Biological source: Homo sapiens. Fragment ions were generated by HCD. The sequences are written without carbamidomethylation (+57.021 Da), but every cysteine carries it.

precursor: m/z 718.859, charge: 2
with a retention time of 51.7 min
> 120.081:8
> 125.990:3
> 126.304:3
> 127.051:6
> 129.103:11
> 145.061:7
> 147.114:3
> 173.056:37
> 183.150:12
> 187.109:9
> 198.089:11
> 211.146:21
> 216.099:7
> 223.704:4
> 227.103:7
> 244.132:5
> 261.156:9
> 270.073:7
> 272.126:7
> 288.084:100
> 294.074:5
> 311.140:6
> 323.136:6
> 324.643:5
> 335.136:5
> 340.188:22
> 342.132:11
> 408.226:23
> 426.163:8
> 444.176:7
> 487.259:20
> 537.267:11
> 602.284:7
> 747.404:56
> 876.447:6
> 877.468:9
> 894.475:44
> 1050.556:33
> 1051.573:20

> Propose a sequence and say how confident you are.
DGDVGVFPLEFNK
Confidence: 0.99

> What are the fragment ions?
147.114 y1 | 261.156 y2 | 408.226 y3 | 537.267 y4 | 747.404 y6 | 894.475 y7 | 1050.556 y9 | 173.056 b2 | 288.084 b3 | 444.176 b5 | 129.103 y1-H2O | 244.132 y2-NH3 | 270.073 b3-H2O | 426.163 b5-H2O | 145.061 a2 | 183.150 internal PL-CO | 211.146 internal PL | 272.126 internal GDV | 340.188 internal PLE | 487.259 internal FPLE | 120.081 imm F

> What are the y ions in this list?
y1, y2, y3, y4, y6, y7 and y9.

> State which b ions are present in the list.
b2, b3 and b5.